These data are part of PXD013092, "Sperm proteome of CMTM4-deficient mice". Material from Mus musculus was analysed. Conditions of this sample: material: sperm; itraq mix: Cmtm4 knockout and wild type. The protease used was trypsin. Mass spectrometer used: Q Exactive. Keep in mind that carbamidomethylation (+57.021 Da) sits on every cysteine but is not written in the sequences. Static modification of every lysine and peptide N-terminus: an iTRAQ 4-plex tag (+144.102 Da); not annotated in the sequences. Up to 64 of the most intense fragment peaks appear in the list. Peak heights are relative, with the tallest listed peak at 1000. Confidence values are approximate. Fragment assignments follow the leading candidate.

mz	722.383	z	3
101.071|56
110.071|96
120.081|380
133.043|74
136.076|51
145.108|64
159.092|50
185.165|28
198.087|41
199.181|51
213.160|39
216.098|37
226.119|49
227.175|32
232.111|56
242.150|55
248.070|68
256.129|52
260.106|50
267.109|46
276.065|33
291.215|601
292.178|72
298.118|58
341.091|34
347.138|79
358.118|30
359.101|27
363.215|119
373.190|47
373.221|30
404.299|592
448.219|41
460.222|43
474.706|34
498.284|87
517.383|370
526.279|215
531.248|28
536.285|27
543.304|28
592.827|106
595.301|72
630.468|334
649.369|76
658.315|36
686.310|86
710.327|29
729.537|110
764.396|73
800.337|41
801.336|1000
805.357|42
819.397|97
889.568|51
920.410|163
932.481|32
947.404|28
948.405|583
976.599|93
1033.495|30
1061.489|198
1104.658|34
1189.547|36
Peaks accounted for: 291.215: y1+ +K, 404.299: y2+ +L, 517.383: y3+ +L, 630.468: y4+ +L, 729.537: y5+ +V, 889.568: y6+ +C, 976.599: y7+ +S, 1104.658: y8+ +Q, 292.178: b1+ +F, 363.215: b2+ +A, 526.279: b3+ +Y, 686.310: b4+ +C, 801.336: b5+ +D, 948.405: b6+ +F, 1061.489: b7+ +I, 1189.547: b8+ +Q, 498.284: a3+, 658.315: a4+, 920.410: a6+, 1033.495: a7+, 185.165: int. VL-CO, 198.087: int. QS-H2O, 199.181: int. LL-CO, 213.160: int. VL, 216.098: int. QS, 227.175: int. LL, 232.111: int. CV-CO, 242.150: int. IQ, 248.070: int. SC, 260.106: int. CV, 276.065: int. CD, 347.138: int. SCV, 373.190: int. CVL, 460.222: int. SCVL, 101.071: imm(Q), 120.081: imm(F), 133.043: imm(C(cam)), 136.076: imm(Y), 145.108: cleaved tag
Proposed peptide: FAYCDFIQSCVLLLK
How sure: 99%
Other contenders: none
Mods: only the fixed ones | Theoretical neutral mass: 2164.1304 Da | Explained intensity: 83% | Cleavages seen: 14 of 14 | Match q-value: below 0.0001 | Organism: Mus musculus | Neutral mass: 2164.127 Da | Stretches of unproven order: none